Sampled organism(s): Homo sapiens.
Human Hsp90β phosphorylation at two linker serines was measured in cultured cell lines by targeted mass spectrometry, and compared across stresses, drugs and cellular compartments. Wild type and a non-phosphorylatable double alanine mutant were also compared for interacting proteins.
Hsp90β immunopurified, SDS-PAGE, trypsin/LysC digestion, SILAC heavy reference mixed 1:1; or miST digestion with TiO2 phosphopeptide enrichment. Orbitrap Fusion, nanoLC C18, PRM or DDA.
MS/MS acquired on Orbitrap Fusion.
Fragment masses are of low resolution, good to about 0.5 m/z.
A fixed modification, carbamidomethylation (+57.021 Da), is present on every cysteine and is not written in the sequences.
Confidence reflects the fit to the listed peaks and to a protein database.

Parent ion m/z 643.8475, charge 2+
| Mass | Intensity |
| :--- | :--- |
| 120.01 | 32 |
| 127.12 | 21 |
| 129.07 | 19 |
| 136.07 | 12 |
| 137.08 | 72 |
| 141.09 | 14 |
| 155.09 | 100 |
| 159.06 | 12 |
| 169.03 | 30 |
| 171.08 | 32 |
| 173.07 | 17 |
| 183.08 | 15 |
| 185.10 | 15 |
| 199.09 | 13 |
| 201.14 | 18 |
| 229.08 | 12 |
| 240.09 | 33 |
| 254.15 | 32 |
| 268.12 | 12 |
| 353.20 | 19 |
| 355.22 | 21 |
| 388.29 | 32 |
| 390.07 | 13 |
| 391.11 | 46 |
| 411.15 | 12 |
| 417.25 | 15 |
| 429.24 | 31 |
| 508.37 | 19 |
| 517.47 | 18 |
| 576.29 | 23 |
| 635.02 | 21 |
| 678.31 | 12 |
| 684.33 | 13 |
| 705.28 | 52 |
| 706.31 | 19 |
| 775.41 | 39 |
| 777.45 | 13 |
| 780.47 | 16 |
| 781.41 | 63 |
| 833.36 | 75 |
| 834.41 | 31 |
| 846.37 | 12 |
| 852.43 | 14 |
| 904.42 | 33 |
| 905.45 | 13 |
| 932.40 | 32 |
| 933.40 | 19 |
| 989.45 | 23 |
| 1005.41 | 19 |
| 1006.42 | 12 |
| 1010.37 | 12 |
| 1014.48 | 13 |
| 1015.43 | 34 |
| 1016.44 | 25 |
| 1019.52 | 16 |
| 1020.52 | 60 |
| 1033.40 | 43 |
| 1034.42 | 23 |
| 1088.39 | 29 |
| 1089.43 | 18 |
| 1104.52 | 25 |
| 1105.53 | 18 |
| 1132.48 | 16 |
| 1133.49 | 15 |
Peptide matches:
  R[Label:13C(6)15N(4)]FDFEQVTVK[Label:13C(6)15N(2)]	0.99
Elemental formula: C46[13C]12H89N9[15N]6O17 | Theoretical neutral mass: 1285.6786 Da | Precursor mass error: +1.5 ppm | Explained intensity: 44% | Backbone bonds with an ion: 7 of 9 | Protein match: Microprocessor complex subunit DGCR8 (DGCR8, Q8WYQ5) | Protein's organism: Homo sapiens | Measured neutral mass: 1285.680 Da | Residues whose order the peaks leave open: R1-D3
Peak annotations: 155.09 [y(1)+ +K[Label:13C(6)15N(2)]] | 254.15 [y(2)+ +V] | 355.22 [y(3)+ +T] | 429.24 [b(3)+ +R[Label:13C(6)15N(4)]FD] | 576.29 [b(4)+ +F] | 705.28 [b(5)+ +E] | 833.36 [b(6)+ +Q] | 932.40 [b(7)+ +V] | 1033.40 [b(8)+ +T] | 1132.48 [b(9)+ +V] | 137.08 [y(1)-H2O+] | 411.15 [b(3)-H2O+] | 1015.43 [b(8)-H2O+] | 1104.52 [a(9)+] | 635.02 [parent-H2O++] | 120.01 [immonium F] | 706.31 [b(5)+ 13C] | 834.41 [b(6)+ 13C] | 933.40 [b(7)+ 13C] | 1034.42 [b(8)+ 13C]